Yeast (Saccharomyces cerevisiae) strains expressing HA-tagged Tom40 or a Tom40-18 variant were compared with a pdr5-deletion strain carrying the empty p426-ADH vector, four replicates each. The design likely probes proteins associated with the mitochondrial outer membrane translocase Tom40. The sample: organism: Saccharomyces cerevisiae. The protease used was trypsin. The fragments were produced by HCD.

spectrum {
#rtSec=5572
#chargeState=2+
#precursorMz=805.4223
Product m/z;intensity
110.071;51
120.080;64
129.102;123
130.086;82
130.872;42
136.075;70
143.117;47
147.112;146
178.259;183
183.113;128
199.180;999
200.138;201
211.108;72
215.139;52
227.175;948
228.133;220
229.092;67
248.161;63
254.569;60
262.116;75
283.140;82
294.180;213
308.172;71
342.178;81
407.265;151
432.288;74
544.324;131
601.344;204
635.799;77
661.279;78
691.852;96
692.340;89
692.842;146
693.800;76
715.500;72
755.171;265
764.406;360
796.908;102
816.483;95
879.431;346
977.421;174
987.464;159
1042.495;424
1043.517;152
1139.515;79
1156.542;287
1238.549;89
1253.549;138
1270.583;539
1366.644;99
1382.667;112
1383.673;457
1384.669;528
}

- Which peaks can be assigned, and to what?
  y1 +K 147.112
y2 +F 294.180
y3 +L 407.265
y4 +H 544.324
y5 +G 601.344
y6 +Y 764.406
y7 +D 879.431
y8 +Y 1042.495
y9 +N 1156.542
y10 +N 1270.583
y10^2 635.799
y11 +L 1383.673
y11^2 692.340
b2 +IL 227.175
y1-H2O 129.102
y1-NH3 130.086
y9-NH3 1139.515
y10-NH3 1253.549
y11-NH3 1366.644
a2 199.180
parent-NH3^2 796.908
int. LN-CO 200.138
int. LN 228.133
int. NN 229.092
int. GHL 308.172
int. LNN 342.178
imm H 110.071
imm F 120.080
imm Y 136.075
y11^2 13C 692.842
y11 13C 1384.669

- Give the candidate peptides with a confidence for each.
  ILLNNYDYGHLFK (high)

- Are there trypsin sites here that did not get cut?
  Count: 0.

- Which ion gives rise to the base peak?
  For m/z 199.180, the assignment is a2: the first 2 residues (IL), charge 1+, minus CO.